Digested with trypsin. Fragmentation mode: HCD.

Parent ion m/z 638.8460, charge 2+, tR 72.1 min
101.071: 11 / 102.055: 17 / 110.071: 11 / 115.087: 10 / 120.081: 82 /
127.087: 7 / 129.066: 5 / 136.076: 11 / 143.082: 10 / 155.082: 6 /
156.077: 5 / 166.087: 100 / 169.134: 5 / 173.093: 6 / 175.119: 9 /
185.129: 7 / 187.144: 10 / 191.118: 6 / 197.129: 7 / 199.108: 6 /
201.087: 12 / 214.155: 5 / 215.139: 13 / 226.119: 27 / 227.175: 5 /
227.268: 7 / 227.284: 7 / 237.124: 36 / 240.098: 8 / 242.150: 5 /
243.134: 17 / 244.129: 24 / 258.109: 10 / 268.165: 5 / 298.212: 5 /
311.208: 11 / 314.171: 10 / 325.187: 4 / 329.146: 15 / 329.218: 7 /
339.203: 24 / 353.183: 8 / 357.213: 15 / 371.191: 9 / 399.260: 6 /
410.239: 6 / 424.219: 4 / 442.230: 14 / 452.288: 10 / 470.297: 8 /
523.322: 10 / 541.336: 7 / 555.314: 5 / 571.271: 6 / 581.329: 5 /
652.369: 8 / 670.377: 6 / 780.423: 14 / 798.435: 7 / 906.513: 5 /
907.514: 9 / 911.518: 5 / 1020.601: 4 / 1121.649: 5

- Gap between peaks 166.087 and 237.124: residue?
  With a residue mass of 71.037, alanine (A) matches the gap of 71.037.

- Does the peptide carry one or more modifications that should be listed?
  Modifications to report: none.

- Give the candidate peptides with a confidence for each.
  {"AATILAEQLEAF": "99%"}

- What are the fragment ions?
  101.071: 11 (Imm-Q) / 102.055: 17 (Imm-E) / 110.071: 11 (n/a) / 115.087: 10 (a2) / 120.081: 82 (Imm-F) /
127.087: 7 (n/a) / 129.066: 5 (n/a) / 136.076: 11 (n/a) / 143.082: 10 (b2) / 155.082: 6 (AT-H2O internal) /
156.077: 5 (n/a) / 166.087: 100 (y1) / 169.134: 5 (n/a) / 173.093: 6 (AT internal) / 175.119: 9 (n/a) /
185.129: 7 (LA internal) / 187.144: 10 (TI-CO internal) / 191.118: 6 (n/a) / 197.129: 7 (TI-H2O internal) / 199.108: 6 (n/a) /
201.087: 12 (AE internal) / 214.155: 5 (QL-CO internal) / 215.139: 13 (TI internal) / 226.119: 27 (b3-H2O) / 227.175: 5 (IL internal) /
227.268: 7 (n/a) / 227.284: 7 (n/a) / 237.124: 36 (y2) / 240.098: 8 (EQ-H2O internal) / 242.150: 5 (QL internal) /
243.134: 17 (LE internal) / 244.129: 24 (b3) / 258.109: 10 (EQ internal) / 268.165: 5 (n/a) / 298.212: 5 (ILA internal) /
311.208: 11 (n/a) / 314.171: 10 (LAE internal) / 325.187: 4 (n/a) / 329.146: 15 (AEQ internal) / 329.218: 7 (a4) /
339.203: 24 (b4-H2O) / 353.183: 8 (EQL-H2O internal) / 357.213: 15 (b4) / 371.191: 9 (EQL internal) / 399.260: 6 (ATIL internal) /
410.239: 6 (n/a) / 424.219: 4 (n/a) / 442.230: 14 (LAEQ internal) / 452.288: 10 (b5-H2O) / 470.297: 8 (b5) /
523.322: 10 (b6-H2O) / 541.336: 7 (b6) / 555.314: 5 (n/a) / 571.271: 6 (n/a) / 581.329: 5 (n/a) /
652.369: 8 (b7-H2O) / 670.377: 6 (b7) / 780.423: 14 (b8-H2O) / 798.435: 7 (b8) / 906.513: 5 (n/a) /
907.514: 9 (n/a) / 911.518: 5 (b9) / 1020.601: 4 (n/a) / 1121.649: 5 (n/a)

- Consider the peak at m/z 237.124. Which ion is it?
  m/z 237.124 = y2; the last 2 residues (AF), charge 1+.

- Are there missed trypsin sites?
  Count: 0.